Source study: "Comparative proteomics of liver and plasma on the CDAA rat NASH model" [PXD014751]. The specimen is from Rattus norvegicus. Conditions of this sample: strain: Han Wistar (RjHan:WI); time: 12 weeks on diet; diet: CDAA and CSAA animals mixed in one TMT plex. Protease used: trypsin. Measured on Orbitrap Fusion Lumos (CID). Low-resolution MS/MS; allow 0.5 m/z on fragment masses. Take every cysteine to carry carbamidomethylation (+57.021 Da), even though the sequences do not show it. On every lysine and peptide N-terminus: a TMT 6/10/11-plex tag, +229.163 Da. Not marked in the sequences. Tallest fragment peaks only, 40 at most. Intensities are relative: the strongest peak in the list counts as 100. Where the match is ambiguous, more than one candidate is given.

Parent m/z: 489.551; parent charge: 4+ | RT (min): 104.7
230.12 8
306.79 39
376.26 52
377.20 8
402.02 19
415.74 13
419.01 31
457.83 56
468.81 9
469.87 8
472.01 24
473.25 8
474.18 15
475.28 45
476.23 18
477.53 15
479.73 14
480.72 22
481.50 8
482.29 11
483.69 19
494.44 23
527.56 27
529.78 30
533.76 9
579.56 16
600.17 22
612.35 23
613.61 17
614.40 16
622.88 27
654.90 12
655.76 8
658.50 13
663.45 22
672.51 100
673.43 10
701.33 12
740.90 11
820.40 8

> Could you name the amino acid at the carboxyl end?
K, that is, lysine.

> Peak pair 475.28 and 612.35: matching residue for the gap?
The match is histidine (H): gap 137.07, residue mass 137.06.

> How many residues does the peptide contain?
Length: 12 residues.

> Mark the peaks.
[(376.26, "y1 +K"), (475.28, "y2 +V"), (612.35, "y3 +H"), (306.79, "y3(2+)"), (419.01, "y7(3+)"), (701.33, "b5"), (529.78, "b6(2+) +K"), (579.56, "b7(2+) +V"), (622.88, "b8(2+) +S"), (672.51, "b9(2+) +V"), (740.90, "b10(2+) +H"), (527.56, "b11(3+) +V"), (663.45, "b9-18(2+)"), (377.20, "y1 iso1"), (476.23, "y2 iso1")]

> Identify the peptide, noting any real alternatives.
  AEVGDKVSVHVK - firm, 98%

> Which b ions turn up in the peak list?
b5, b6, b7, b8, b9, b10 and b11.